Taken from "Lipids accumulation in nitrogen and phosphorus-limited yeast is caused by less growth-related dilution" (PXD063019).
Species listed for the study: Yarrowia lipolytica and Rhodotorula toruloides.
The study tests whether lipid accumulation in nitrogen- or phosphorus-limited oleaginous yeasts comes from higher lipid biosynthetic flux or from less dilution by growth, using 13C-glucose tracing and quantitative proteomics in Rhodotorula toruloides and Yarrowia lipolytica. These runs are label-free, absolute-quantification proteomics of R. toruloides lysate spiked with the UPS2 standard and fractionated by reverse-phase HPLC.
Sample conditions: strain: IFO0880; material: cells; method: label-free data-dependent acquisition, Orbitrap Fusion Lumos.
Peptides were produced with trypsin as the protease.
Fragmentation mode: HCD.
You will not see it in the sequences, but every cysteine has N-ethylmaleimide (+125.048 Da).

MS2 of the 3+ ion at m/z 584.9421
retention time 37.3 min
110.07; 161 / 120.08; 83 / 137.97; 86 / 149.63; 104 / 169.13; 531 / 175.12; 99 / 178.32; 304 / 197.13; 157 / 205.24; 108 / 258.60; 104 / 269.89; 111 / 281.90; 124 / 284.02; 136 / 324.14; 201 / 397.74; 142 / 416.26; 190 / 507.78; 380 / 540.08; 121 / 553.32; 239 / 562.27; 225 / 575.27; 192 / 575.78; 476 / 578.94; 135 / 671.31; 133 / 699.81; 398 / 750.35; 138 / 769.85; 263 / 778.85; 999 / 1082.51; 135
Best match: PVGTGSGDGDDELHLQR (probable)
Mods: none
Elemental formula: C71H113N23O29
Calculated mass: 1751.8075 Da
Bonds covered: 7 of 16
Measured neutral mass: 1751.804 Da
Order not shown by the fragments: P1-V2, G5-D8, G9-L13, L15-Q16
Fragment ions:
110.07 → H immonium
169.13 → a2+
175.12 → y1+
197.13 → b2+
416.26 → y3+
553.32 → y4+
578.94 → p-H2O+++
671.31 → b8+
699.81 → y13++
750.35 → y14++
769.85 → y15-H2O++
778.85 → y15++
1082.51 → y9+